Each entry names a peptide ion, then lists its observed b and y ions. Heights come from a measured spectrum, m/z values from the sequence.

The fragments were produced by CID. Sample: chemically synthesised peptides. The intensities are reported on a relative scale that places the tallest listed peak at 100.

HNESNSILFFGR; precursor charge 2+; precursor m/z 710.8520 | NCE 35
* pic 232.140 / 7 (y2)
* pic 252.109 / 31 (b2)
* pic 335.133 / 1 (b6²⁺)
* pic 379.209 / 25 (y3)
* pic 381.152 / 11 (b3)
* pic 391.675 / 1 (b7²⁺)
* pic 420.242 / 1 (y7²⁺)
* pic 448.217 / 1 (b8²⁺)
* pic 468.184 / 5 (b4)
* pic 477.264 / 1 (y8²⁺)
* pic 521.751 / 1 (b9²⁺)
* pic 526.277 / 52 (y4)
* pic 582.227 / 10 (b5)
* pic 585.301 / 1 (y10²⁺)
* pic 595.285 / 1 (b10²⁺)
* pic 639.361 / 56 (y5)
* pic 642.323 / 6 (y11²⁺)
* pic 669.259 / 7 (b6)
* pic 752.445 / 20 (y6)
* pic 782.343 / 12 (b7)
* pic 839.477 / 29 (y7)
* pic 895.427 / 22 (b8)
* pic 953.520 / 24 (y8)
* pic 1040.552 / 73 (y9)
* pic 1042.495 / 19 (b9)
* pic 1169.595 / 100 (y10)
* pic 1189.564 / 10 (b10)
* pic 1246.585 / 2 (b11)
* pic 1283.638 / 81 (y11)

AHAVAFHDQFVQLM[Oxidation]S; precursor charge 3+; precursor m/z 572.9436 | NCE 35
* pic 209.103 / 2 (b2)
* pic 253.085 / 6 (y2)
* pic 280.140 / 1 (b3)
* pic 299.161 / 1 (b6²⁺)
* pic 366.169 / 6 (y3)
* pic 379.209 / 1 (b4)
* pic 425.204 / 1 (b8²⁺)
* pic 450.246 / 2 (b5)
* pic 489.233 / 34 (b9²⁺)
* pic 494.228 / 4 (y4)
* pic 562.767 / 3 (b10²⁺)
* pic 593.296 / 1 (y5)
* pic 597.314 / 1 (b6)
* pic 612.301 / 24 (b11²⁺)
* pic 634.292 / 1 (y10²⁺)
* pic 669.811 / 1 (y11²⁺)
* pic 676.331 / 70 (b12²⁺)
* pic 719.345 / 5 (y12²⁺)
* pic 732.873 / 100 (b13²⁺)
* pic 740.365 / 1 (y6)
* pic 806.390 / 12 (b14²⁺)
* pic 823.393 / 1 (y14²⁺)
* pic 849.400 / 1 (b8)
* pic 868.423 / 1 (y7)
* pic 977.459 / 1 (b9)
* pic 983.450 / 1 (y8)
* pic 1124.527 / 1 (b10)
* pic 1223.596 / 1 (b11)

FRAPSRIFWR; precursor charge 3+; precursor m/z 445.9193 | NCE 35
* pic 175.119 / 14 (y1)
* pic 181.103 / 1 (y2²⁺)
* pic 188.111 / 1 (b3²⁺)
* pic 254.637 / 2 (y3²⁺)
* pic 280.153 / 1 (b5²⁺)
* pic 304.177 / 13 (b2)
* pic 311.179 / 3 (y4²⁺)
* pic 358.204 / 36 (b6²⁺)
* pic 361.198 / 14 (y2)
* pic 375.214 / 9 (b3)
* pic 389.230 / 6 (y5²⁺)
* pic 414.746 / 7 (b7²⁺)
* pic 432.746 / 1 (y6²⁺)
* pic 481.272 / 27 (y7²⁺)
* pic 488.280 / 20 (b8²⁺)
* pic 508.267 / 37 (y3)
* pic 516.791 / 100 (y8²⁺)
* pic 559.299 / 11 (b5)
* pic 581.319 / 28 (b9²⁺)
* pic 594.841 / 1 (y9²⁺)
* pic 621.351 / 27 (y4)
* pic 715.400 / 1 (b6)
* pic 777.452 / 1 (y5)
* pic 864.484 / 1 (y6)
* pic 975.552 / 1 (b8)
* pic 1032.574 / 1 (y8)

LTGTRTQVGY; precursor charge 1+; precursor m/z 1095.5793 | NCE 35
* pic 338.171 / 2 (y3)
* pic 373.208 / 4 (b4)
* pic 466.230 / 4 (y4)
* pic 529.309 / 56 (b5)
* pic 567.277 / 7 (y5)
* pic 630.357 / 23 (b6)
* pic 723.378 / 40 (y6)
* pic 758.416 / 42 (b7)
* pic 824.426 / 18 (y7)
* pic 857.484 / 27 (b8)
* pic 881.448 / 47 (y8)
* pic 914.505 / 100 (b9)
* pic 982.495 / 15 (y9)

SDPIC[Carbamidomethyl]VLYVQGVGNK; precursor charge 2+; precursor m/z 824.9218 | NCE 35
* pic 261.156 / 2 (y2)
* pic 300.119 / 2 (b3)
* pic 318.177 / 12 (y3)
* pic 351.201 / 1 (y7²⁺)
* pic 413.203 / 5 (b4)
* pic 417.246 / 3 (y4)
* pic 474.267 / 22 (y5)
* pic 489.274 / 1 (y9²⁺)
* pic 573.234 / 9 (b5)
* pic 602.326 / 19 (y6)
* pic 618.824 / 1 (y11²⁺)
* pic 672.302 / 22 (b6)
* pic 675.366 / 1 (y12²⁺)
* pic 701.394 / 28 (y7)
* pic 723.892 / 100 (y13²⁺)
* pic 781.406 / 2 (y14²⁺)
* pic 785.386 / 39 (b7)
* pic 864.457 / 53 (y8)
* pic 948.450 / 22 (b8)
* pic 977.541 / 41 (y9)
* pic 1047.518 / 26 (b9)
* pic 1076.610 / 16 (y10)
* pic 1175.577 / 14 (b10)
* pic 1232.598 / 3 (b11)
* pic 1236.641 / 25 (y11)
* pic 1331.666 / 18 (b12)
* pic 1349.725 / 2 (y12)
* pic 1388.688 / 4 (b13)
* pic 1446.777 / 1 (y13)
* pic 1502.731 / 2 (b14)

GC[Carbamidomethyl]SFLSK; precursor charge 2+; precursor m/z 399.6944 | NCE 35
* pic 147.113 / 3 (y1)
* pic 218.059 / 28 (b2)
* pic 234.145 / 13 (y2)
* pic 291.168 / 1 (y5²⁺)
* pic 305.091 / 4 (b3)
* pic 347.229 / 6 (y3)
* pic 371.184 / 12 (y6²⁺)
* pic 452.160 / 1 (b4)
* pic 494.297 / 11 (y4)
* pic 565.244 / 5 (b5)
* pic 581.329 / 100 (y5)
* pic 652.276 / 3 (b6)
* pic 741.360 / 1 (y6)

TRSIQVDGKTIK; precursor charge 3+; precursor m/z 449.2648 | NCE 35
* pic 147.113 / 9 (y1)
* pic 173.098 / 4 (b3²⁺)
* pic 229.640 / 3 (b4²⁺)
* pic 245.173 / 1 (y4²⁺)
* pic 258.156 / 6 (b2)
* pic 260.197 / 2 (y2)
* pic 273.684 / 60 (y5²⁺)
* pic 293.669 / 32 (b5²⁺)
* pic 331.198 / 22 (y6²⁺)
* pic 343.203 / 11 (b6²⁺)
* pic 345.188 / 8 (b3)
* pic 361.245 / 12 (y3)
* pic 380.732 / 22 (y7²⁺)
* pic 400.717 / 8 (b7²⁺)
* pic 429.227 / 8 (b8²⁺)
* pic 444.761 / 1 (y8²⁺)
* pic 458.272 / 47 (b4)
* pic 489.340 / 3 (y4)
* pic 493.275 / 4 (b9²⁺)
* pic 501.303 / 2 (y9²⁺)
* pic 543.799 / 17 (b10²⁺)
* pic 544.819 / 9 (y10²⁺)
* pic 546.361 / 42 (y5)
* pic 586.331 / 100 (b5)
* pic 600.341 / 29 (b11²⁺)
* pic 622.870 / 2 (y11²⁺)
* pic 661.388 / 84 (y6)
* pic 685.399 / 18 (b6)
* pic 760.456 / 49 (y7)
* pic 800.426 / 30 (b7)
* pic 857.448 / 2 (b8)
* pic 888.515 / 1 (y8)
* pic 985.543 / 2 (b9)